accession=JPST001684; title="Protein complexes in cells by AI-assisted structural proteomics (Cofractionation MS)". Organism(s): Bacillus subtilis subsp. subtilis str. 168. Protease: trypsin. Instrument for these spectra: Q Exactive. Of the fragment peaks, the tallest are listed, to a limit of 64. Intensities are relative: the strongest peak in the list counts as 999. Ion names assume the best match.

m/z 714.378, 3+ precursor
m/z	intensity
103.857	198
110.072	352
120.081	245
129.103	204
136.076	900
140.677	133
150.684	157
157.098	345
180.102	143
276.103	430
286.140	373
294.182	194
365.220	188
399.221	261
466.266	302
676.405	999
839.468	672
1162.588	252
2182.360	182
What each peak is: 365.220 [y3 +FAK], 466.266 [y4 +T], 676.405 [y6 +PL], 839.468 [y7 +Y], 157.098 [b2 +VG], 286.140 [b3 +E], 399.221 [b4 +L], 129.103 [a2], 276.103 [M[+15.9949]Q internal], 120.081 [imm. F], 136.076 [imm. Y]
Shortlist:
  VGELIDSSIM[+15.9949]QLYPLTFAK (confidence 90%)
Modifications: oxidation on M10 | Theoretical neutral mass: 2140.1126 Da | Matched intensity: 75% | Source protein: Flagellar motor switch phosphatase FliY (fliY, P24073) | Location: 197-215 | Residues the ladder does not order: V1-G2, I5-L12, P14-L15, F17-K19